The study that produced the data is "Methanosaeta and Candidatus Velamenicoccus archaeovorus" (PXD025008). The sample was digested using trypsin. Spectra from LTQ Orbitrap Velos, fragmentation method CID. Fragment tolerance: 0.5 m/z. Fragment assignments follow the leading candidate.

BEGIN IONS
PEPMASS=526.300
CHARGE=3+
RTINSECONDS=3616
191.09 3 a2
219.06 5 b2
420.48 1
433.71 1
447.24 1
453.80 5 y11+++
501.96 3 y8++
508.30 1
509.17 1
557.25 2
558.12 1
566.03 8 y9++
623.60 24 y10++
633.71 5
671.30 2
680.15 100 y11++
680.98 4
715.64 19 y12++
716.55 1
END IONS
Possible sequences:
#1 FALDQYINLRPVK, probability 99%
Molecular formula: C74H117N19O19; Monoisotopic mass: 1575.8773 Da; Intensity explained: 89%